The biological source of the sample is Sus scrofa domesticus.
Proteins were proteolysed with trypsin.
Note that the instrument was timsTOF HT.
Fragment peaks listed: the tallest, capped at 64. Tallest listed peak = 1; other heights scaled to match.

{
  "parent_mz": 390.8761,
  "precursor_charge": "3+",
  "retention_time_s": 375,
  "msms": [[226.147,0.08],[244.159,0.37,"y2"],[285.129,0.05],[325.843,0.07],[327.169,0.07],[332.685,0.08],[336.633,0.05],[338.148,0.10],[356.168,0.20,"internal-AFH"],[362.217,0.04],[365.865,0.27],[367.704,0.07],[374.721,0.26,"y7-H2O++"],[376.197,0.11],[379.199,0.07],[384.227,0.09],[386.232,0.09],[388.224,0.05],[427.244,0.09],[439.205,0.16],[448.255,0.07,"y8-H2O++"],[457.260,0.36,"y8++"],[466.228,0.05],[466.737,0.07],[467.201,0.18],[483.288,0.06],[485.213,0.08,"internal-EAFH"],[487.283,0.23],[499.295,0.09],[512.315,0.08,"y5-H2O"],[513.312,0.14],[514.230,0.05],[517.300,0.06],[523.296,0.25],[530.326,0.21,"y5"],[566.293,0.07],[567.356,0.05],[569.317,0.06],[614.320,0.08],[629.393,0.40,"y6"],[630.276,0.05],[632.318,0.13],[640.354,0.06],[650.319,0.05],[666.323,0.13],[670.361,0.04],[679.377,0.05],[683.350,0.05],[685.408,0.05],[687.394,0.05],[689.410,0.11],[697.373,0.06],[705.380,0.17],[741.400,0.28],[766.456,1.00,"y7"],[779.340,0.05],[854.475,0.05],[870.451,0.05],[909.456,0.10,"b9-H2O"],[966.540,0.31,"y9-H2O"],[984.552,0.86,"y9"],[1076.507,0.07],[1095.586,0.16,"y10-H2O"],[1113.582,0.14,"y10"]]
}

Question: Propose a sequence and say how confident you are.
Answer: GEAFHVGKTPK
Estimated confidence: 0.99
Could also be: -

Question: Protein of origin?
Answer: Alpha-2-HS-glycoprotein (AHSG, P29700), residues 324 to 334 (not unique: other genes encoding it, 1).